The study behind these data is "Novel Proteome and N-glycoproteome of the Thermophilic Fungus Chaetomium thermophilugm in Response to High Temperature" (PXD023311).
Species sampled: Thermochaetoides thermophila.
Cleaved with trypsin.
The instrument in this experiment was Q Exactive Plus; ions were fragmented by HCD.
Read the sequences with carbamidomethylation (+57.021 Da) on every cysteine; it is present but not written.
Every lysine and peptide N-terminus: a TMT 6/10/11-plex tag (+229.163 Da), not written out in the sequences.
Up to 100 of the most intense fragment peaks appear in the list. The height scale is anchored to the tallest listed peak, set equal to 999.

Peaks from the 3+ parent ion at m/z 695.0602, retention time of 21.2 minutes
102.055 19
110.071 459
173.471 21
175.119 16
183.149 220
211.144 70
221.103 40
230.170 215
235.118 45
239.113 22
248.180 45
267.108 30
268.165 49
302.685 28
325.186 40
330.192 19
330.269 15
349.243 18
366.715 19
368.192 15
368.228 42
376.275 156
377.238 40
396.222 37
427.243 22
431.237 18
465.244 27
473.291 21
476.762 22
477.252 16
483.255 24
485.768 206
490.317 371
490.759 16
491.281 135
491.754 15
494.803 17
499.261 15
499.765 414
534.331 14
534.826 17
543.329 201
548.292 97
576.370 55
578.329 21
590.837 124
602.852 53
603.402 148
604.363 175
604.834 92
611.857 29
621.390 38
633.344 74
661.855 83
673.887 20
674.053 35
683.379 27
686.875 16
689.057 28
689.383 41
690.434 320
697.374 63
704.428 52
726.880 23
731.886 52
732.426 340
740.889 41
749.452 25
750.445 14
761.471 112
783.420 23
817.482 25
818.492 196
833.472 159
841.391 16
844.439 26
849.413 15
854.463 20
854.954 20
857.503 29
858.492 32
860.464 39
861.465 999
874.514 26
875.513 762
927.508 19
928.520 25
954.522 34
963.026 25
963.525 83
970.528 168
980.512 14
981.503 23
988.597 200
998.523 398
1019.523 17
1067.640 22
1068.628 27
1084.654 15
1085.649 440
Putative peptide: FNLQEHPLGGASINK
Match probability: 0.99
Also possible: nothing close
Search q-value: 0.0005 | Protein's organism: Chaetomium thermophilum | Precursor neutral mass: 2082.159 Da | Order not fixed by the main ion series: none
Marked peaks: 102.055 Imm-E | 110.071 Imm-H | 183.149 PL-CO internal | 211.144 PL internal | 230.170 whole tag | 235.118 HP internal | 239.113 EH-CO internal | 267.108 EH internal | 268.165 PLG internal | 325.186 PLGG internal | 349.243 a1 | 376.275 y1 | 377.238 b1 | 396.222 PLGGA internal | 473.291 y2-NH3 | 483.255 PLGGAS internal | 490.317 y2 | 490.759 b6-H2O²⁺ | 491.281 b2 | 494.803 y8²⁺ | 499.765 b6²⁺ | 543.329 y9²⁺ | 548.292 b7²⁺ | 576.370 a3 | 602.852 y10-H2O²⁺ | 603.402 y3 | 604.363 b3 | 604.834 b8²⁺ | 611.857 y10²⁺ | 633.344 b9²⁺ | 661.855 b10²⁺ | 689.057 prec-H2O³⁺ | 689.383 prec-NH3³⁺ | 690.434 y4 | 697.374 b11²⁺ | 704.428 a4 | 731.886 b12-H2O²⁺ | 732.426 b4 | 740.889 b12²⁺ | 761.471 y5 | 818.492 y6 | 833.472 a5 | 844.439 b5-NH3 | 857.503 y7-H2O | 858.492 y7-NH3 | 861.465 b5 | 875.513 y7 | 970.528 a6 | 980.512 b6-H2O | 981.503 b6-NH3 | 988.597 y8 | 998.523 b6 | 1067.640 y9-H2O | 1068.628 y9-NH3 | 1085.649 y9